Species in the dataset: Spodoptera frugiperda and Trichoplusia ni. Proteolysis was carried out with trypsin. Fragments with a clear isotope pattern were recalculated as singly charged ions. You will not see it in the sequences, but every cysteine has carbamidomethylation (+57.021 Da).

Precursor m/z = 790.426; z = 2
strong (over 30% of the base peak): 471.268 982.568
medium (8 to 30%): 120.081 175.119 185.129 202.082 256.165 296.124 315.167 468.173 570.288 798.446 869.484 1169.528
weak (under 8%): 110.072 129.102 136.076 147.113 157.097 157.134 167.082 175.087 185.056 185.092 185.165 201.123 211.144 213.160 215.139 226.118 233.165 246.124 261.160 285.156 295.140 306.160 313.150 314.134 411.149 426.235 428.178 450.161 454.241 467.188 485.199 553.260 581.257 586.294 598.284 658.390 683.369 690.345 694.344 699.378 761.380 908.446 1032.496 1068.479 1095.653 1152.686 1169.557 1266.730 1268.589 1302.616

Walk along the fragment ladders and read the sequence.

The precursor is at m/z 790.426, its charge is 2+, and its neutral mass is 1578.837 Da.

y series read C-terminus first; origin at water plus a proton (19.018):
y1 175.119: +156.101 = R
y? 471.268: +296.149 = a gap (residues unknown)
y? 586.294: +115.026 = D
y? 699.378: +113.084 = L/I
y? 798.446: +99.068 = V
y? 869.484: +71.038 = A
y? 982.568: +113.084 = L/I
y? 1095.653: +113.085 = L/I
Step from the final y ion to the whole peptide (MH+): 484.19 = a gap (residues unknown)

b ladder (N-terminus first), start = proton (1.007):
b2 185.092: +184.085 = maybe P + S; order not shown
b3 314.134: +129.042 = E
b4 428.178: +114.044 = N
b5 485.199: +57.021 = G
b6 598.284: +113.085 = L/I

These steps get as far as {184.085}ENGLLAVLD{296.149}R, leaving the gaps open. Mass does not tell L from I, so L stands for either.

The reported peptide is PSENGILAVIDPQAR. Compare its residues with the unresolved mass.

184.085 = PS (calculated 184.085)
296.149 = PQA (calculated 296.148)
The peptide's calculated mass is 1578.837 Da.

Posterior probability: 99%
Annotation:
  157.097 a2
  157.134 int. LA-CO
  167.082 b2-H2O
  175.119 y1
  185.092 b2
  185.129 int. LA
  185.165 int. VI-CO
  213.160 int. VI
  226.118 int. PQ
  285.156 int. NGI
  296.124 b3-H2O
  314.134 b3
  411.149 b4-NH3
  428.178 b4
  454.241 y4-NH3
  467.188 b5-H2O
  468.173 b5-NH3
  471.268 y4
  485.199 b5
  570.288 a6
  581.257 b6-NH3
  586.294 y5
  598.284 b6
  694.344 b7-NH3
  699.378 y6
  798.446 y7
  869.484 y8
  982.568 y9
  1095.653 y10